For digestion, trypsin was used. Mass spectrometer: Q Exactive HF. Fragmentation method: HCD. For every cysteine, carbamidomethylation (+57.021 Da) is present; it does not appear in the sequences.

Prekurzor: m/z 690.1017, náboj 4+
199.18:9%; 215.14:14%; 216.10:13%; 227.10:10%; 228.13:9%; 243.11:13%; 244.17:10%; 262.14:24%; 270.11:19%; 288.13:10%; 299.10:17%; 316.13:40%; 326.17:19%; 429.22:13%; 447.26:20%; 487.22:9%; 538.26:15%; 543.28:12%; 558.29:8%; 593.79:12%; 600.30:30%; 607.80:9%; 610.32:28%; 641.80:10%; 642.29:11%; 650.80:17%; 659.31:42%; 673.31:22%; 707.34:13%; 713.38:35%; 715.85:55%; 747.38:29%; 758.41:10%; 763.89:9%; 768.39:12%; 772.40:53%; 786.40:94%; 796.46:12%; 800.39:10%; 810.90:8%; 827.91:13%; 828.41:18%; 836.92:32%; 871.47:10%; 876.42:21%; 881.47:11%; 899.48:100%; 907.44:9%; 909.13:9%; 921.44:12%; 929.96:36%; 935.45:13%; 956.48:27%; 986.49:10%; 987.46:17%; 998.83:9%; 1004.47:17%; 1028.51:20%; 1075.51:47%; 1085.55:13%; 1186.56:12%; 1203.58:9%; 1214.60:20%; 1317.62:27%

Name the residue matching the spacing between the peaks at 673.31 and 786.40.
The distance between the peaks is 113.09, which fits the residue mass of leucine or isoleucine (L/I), 113.08.

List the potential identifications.
SVGGKEDLIWELLNQAQEHYGKDK, probability 0.99

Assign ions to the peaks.
899.48 b9, 786.40 b8, 715.85 y12 2+, 772.40 y13 2+, 1075.51 y9, 659.31 y11 2+, 316.13 WE internal, 929.96 y15 2+, 836.92 y14 2+, 747.38 y6, 610.32 y5, 1317.62 y11, 262.14 y2, 673.31 b7, 876.42 y7, 447.26 y4, 1214.60 b11, 828.41 y14-NH3 2+, 987.46 y8-NH3, 1004.47 y8, 650.80 y11-NH3 2+, 538.26 y9 2+, 1085.55 b10, 707.34 y12-NH3 2+, 429.22 IWE internal, 827.91 y14-H2O 2+, 243.11 NQ internal, 768.39 b8-H2O, 593.79 y10-NH3 2+, 1186.56 y10-NH3, 543.28 b10 2+, 921.44 y15-NH3 2+, 881.47 b9-H2O, 986.49 y16 2+, 758.41 a8, 288.13 WE-CO internal, 607.80 b11 2+, 763.89 y13-NH3 2+, 1203.58 y10, 228.13 LN internal, 558.29 b6

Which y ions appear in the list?
y2, y4, y5, y6, y7, y8, y9, y10, y11, y12, y13, y14, y15 and y16.

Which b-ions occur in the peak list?
b6, b7, b8, b9, b10 and b11.